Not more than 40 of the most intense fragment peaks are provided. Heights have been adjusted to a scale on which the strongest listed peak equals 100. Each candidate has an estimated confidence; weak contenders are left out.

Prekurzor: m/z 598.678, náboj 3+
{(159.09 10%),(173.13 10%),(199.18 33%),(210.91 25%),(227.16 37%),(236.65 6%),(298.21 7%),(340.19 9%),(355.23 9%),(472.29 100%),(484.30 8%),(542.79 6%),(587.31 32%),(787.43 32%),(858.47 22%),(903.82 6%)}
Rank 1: LIAIWPELASIDPVTR - 90%
Modifications: none
Monoisotopic mass: 1793.0087 Da
Intensity explained: 74%
Organism: Brucella abortus
Neutral mass: 1793.012 Da
Fragment assignments: 159.09 is imm. W | 199.18 is a2 | 236.65 is y4²⁺ | 298.21 is b3 | 340.19 is internal-PEL | 472.29 is y4 | 484.30 is internal-IAIW | 587.31 is y5 | 787.43 is y7 | 858.47 is y8

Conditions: Species of origin: Brucella abortus. Recorded for this sample: strain: 104-M; material: cells. The proteins were cleaved with trypsin. Acquisition instrument: Q Exactive.